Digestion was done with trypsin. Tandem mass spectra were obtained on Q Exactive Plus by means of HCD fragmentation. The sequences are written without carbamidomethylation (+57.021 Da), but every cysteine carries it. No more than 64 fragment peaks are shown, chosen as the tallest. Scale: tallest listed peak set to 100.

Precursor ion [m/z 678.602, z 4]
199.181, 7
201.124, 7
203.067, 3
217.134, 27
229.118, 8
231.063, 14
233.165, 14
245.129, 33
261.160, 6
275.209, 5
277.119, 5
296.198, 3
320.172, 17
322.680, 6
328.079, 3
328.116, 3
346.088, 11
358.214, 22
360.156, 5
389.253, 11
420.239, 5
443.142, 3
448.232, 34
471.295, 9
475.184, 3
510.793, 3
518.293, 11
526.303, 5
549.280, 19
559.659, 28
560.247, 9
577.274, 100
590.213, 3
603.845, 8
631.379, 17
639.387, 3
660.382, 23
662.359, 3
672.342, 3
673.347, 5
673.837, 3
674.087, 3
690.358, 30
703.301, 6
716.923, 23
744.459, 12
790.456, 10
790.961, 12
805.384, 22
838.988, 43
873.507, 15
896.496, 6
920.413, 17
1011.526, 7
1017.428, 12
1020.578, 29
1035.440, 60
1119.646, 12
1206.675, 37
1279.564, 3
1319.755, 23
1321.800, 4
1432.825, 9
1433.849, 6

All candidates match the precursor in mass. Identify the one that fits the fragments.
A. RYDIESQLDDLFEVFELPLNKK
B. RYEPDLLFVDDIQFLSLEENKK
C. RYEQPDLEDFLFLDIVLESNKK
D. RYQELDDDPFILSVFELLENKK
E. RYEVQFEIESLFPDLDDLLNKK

D, which is RYQELDDDPFILSVFELLENKK. Totals of matched b and y ions: 3 for A, 4 for B, 4 for C, 27 for D and 3 for E.

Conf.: 99%
Annotated peaks: y(2) 275.209, y(3) 389.253, y(4) 518.293, y(5) 631.379, y(6) 744.459, y(7) 873.507, y(8) 1020.578, y(8)²⁺ 510.793, y(9) 1119.646, y(10) 1206.675, y(10)²⁺ 603.845, y(11) 1319.755, y(11)²⁺ 660.382, y(12)²⁺ 716.923, y(13)²⁺ 790.456, y(14)²⁺ 838.988, y(14)³⁺ 559.659, y(15)²⁺ 896.496, y(17)²⁺ 1011.526, b(2) 320.172, b(3) 448.232, b(4) 577.274, b(5) 690.358, b(6) 805.384, b(7) 920.413, b(8) 1035.440, b(10) 1279.564, b(4)-NH3 560.247, b(5)-H2O 672.342, b(8)-H2O 1017.428, a(3) 420.239, a(4) 549.280, a(5) 662.359, int. LS 201.124, int. DD-CO 203.067, int. PF-CO 217.134, int. LD 229.118, int. DD 231.063, int. FI-CO 233.165, int. PF 245.129, int. FI 261.160, int. FE 277.119, int. DDP 328.116, int. DDD 346.088, int. PFI 358.214, int. DPF 360.156, int. DDDP 443.142, int. PFIL 471.295, int. DDPF 475.184, y(13)²⁺ isotope 790.961